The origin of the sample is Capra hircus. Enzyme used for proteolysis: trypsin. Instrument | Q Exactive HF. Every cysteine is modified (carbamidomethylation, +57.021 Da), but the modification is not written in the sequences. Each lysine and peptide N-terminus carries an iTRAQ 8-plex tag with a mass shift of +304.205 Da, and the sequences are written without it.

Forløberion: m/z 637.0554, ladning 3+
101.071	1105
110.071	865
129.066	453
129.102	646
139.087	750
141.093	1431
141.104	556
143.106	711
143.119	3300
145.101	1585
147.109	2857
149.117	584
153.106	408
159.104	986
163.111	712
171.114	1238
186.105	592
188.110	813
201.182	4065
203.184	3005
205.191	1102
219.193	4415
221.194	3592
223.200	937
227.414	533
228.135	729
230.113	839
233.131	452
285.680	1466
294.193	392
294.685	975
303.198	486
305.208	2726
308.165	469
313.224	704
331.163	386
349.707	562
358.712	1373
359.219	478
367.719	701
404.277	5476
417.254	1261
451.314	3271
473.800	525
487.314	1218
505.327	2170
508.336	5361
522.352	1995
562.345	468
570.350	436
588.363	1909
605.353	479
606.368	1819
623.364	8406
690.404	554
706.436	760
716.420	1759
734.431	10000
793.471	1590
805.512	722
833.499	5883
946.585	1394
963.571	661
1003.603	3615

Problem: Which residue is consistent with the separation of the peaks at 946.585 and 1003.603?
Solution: The step is 57.018; glycine (G) has residue mass 57.021 and matches it.

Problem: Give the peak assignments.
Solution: 451.314 y1 +K | 508.336 y2 +G | 623.364 y3 +N(+0.98) | 793.471 y5 +GI | 963.571 y7 +GL | 588.363 y9²⁺ +VL | 404.277 b1 +V | 505.327 b2 +T | 606.368 b3 +T | 734.431 b4 +Q | 833.499 b5 +V | 946.585 b6 +L | 1003.603 b7 +G | 605.353 y3-H2O | 487.314 b2-H2O | 716.420 b4-H2O | 706.436 a4 | 171.114 LG internal | 228.135 QV internal | 230.113 TQ internal | 101.071 imm. Q

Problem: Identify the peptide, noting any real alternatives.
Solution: VTTQVLGLGIN(+0.98)GK
Confidence in the match: 99%
Close rivals: none

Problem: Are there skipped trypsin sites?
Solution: No missed cleavages.